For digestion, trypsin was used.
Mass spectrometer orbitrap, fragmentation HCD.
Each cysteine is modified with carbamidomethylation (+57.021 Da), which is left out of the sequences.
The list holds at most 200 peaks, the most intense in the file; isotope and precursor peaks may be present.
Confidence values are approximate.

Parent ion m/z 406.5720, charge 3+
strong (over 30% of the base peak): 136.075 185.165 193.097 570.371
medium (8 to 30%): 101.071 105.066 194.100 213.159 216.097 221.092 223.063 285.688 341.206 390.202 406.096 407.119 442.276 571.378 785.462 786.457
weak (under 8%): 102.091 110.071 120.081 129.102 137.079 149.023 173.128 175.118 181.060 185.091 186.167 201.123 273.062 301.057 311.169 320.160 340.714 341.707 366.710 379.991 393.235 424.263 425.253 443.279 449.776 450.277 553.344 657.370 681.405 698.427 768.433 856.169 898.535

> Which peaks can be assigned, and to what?
570.37 [y5], 285.69 [y5 2+], 698.43 [y6], 785.46 [y7], 393.24 [y7 2+], 449.78 [y8 2+], 221.09 [b2], 320.16 [b3], 129.10 [y1-H2O], 553.34 [y5-NH3], 681.41 [y6-NH3], 341.21 [y6-NH3 2+], 768.43 [y7-NH3], 193.10 [a2], 173.13 [internal LS-CO], 185.17 [internal VL-CO], 201.12 [internal LS], 213.16 [internal VL], 216.10 [internal SQ], 424.26 [internal PGLR], 101.07 [imm. Q], 136.08 [imm. Y], 137.08 [imm. Y M+1], 186.17 [internal VL-CO M+1], 194.10 [a2 M+1], 341.71 [y6-NH3 2+ M+1], 450.28 [y8 2+ M+1], 571.38 [y5 M+1]

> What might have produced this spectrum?
GYVLSQPGLRK 99%

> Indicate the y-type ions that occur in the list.
y5, y6, y7 and y8.

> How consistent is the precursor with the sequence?
theoretical_mz=406.5715; error=+1.1 ppm.